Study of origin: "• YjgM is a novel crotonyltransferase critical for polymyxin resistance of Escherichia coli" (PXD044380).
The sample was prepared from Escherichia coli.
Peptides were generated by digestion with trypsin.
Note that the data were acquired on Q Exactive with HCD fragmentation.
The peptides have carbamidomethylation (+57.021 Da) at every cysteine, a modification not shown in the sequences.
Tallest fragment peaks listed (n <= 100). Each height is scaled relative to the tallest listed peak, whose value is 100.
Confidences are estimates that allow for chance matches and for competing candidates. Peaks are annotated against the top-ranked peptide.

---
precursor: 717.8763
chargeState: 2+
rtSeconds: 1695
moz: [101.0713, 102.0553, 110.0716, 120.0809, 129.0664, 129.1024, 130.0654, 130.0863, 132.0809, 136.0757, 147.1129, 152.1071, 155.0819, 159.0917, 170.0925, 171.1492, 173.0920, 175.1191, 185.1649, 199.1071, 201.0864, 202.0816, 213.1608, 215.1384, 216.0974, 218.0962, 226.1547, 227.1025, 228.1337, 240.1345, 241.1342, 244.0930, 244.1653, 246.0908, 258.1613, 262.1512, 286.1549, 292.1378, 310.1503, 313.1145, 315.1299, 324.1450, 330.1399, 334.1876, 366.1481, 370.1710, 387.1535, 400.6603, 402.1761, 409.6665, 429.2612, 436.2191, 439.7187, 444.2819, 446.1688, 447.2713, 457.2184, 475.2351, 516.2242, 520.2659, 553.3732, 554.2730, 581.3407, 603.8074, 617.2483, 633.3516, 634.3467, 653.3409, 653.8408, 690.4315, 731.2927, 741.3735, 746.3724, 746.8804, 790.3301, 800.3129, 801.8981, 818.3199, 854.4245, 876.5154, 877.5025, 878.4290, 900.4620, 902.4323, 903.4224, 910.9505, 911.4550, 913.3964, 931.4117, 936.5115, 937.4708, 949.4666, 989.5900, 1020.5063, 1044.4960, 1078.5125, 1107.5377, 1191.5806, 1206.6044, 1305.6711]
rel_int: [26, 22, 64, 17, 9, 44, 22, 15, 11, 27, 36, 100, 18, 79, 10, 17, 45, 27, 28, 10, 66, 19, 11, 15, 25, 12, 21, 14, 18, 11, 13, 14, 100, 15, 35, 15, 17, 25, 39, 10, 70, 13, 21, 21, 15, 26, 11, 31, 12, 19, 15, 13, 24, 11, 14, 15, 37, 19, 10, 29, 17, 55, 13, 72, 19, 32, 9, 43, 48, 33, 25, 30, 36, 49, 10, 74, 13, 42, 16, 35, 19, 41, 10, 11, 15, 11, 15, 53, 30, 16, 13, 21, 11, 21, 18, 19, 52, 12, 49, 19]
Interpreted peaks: 147.1129: y1, 244.1653: y2, 553.3732: y4, 690.4315: y5, 876.5154: y6, 989.5900: y7, 201.0864: b2, 315.1299: b3, 446.1688: b4, 1078.5125: b8, 1191.5806: b9, 129.1024: y1-18, 130.0863: y1-17, 226.1547: y2-18, 173.0920: a2, 447.2713: HK[Crotonyl]L internal, 520.2659: WHK[Crotonyl] internal, 633.3516: LWHK[Crotonyl] internal, 102.0553: imm(E), 110.0716: imm(H), 159.0917: imm(W)
Call: AENMLWHK[Crotonyl]LPK
Estimated probability: 0.90
Competing matches: none
Modifications: crotonylation on K8
Elemental formula: C67H103N17O16S
Calculated monoisotopic mass: 1433.7489 Da
Share of listed intensity explained: 29%
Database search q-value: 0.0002
From protein: Bifunctional aldehyde-alcohol dehydrogenase AdhE (adhE, P0A9Q8)
Neutral mass: 1433.738 Da
Residues whose order the peaks leave open: A1-E2